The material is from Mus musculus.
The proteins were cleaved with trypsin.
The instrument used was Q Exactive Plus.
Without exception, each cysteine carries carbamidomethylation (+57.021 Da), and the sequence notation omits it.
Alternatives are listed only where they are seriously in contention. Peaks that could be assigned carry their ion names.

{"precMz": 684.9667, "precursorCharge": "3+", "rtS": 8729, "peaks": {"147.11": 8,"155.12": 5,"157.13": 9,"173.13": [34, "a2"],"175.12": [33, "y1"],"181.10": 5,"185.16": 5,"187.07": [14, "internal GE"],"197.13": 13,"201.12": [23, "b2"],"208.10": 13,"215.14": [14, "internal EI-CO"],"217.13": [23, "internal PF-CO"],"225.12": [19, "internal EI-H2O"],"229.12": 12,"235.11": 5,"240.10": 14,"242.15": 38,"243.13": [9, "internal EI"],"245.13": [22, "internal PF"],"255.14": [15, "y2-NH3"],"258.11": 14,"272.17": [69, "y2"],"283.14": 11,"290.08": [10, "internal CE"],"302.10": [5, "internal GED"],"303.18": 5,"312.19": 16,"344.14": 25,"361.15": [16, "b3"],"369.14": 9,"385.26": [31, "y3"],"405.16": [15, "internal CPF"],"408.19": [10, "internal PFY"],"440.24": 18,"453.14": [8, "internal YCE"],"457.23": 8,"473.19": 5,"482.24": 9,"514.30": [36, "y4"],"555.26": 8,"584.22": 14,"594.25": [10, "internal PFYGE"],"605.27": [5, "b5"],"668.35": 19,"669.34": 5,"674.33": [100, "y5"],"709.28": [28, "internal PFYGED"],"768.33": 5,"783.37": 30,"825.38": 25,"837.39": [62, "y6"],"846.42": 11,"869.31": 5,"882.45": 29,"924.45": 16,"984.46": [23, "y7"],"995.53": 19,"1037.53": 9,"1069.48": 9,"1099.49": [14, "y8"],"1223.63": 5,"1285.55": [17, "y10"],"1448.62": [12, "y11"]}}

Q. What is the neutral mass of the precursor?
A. It is 2051.878 Da, since (m/z − 1.00728) × 3 gives that value.

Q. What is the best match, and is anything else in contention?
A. SLCPFYGEDFYCEIPR, high, 99%